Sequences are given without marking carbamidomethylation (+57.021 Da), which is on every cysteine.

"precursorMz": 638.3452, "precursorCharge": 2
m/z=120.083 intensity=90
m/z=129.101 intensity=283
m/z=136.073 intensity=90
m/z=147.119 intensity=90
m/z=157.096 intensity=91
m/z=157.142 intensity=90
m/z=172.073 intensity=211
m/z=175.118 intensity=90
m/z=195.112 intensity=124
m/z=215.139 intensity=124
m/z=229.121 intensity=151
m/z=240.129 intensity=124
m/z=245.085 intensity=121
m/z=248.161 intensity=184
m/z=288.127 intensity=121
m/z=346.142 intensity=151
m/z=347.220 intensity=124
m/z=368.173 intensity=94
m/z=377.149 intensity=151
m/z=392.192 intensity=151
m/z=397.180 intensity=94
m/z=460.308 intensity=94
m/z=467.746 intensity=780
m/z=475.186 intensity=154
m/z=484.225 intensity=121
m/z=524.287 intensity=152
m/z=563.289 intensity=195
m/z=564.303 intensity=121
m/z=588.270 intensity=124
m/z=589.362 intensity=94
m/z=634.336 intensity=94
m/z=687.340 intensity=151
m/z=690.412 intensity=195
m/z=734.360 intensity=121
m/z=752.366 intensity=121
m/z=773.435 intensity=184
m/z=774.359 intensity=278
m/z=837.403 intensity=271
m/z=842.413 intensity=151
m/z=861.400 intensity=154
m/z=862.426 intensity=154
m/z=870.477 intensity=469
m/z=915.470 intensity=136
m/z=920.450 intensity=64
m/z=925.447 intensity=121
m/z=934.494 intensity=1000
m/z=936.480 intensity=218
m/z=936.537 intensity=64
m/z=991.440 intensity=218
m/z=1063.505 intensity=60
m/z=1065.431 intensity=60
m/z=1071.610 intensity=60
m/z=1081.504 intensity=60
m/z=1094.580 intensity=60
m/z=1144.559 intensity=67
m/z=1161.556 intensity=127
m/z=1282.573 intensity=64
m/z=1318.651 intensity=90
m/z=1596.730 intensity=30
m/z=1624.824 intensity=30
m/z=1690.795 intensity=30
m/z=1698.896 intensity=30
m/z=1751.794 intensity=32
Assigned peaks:
| m/z | ion |
|---|---|
| 248.161 | y2 |
| 460.308 | y4 |
| 589.362 | y5 |
| 690.412 | y6 |
| 934.494 | y8 |
| 467.746 | y8 2+ |
| 524.287 | y9 2+ |
| 229.121 | b2 |
| 687.340 | b6 |
| 129.101 | y1-H2O |
| 346.142 | internal PM[Oxidation]T |
| 475.186 | internal PM[Oxidation]TE |
| 588.270 | internal PM[Oxidation]TEI |
Leading candidate: LDLPM[Oxidation]TEIVTK
P(correct): 99%
Modifications: oxidation on M5; Formula: C56H98N12O19S; Theoretical neutral mass: 1274.6792 Da; Mass error: -2.6 ppm; Matched intensity: 37%; Backbone bonds with an ion: 6 of 10; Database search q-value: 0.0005; Order taken from the database: L1-D2, P4-M5, I8-V9, T10-K11

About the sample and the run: Sample organism: Cyprinus carpio. The digestion used trypsin. Instrument of acquisition: TripleTOF 5600.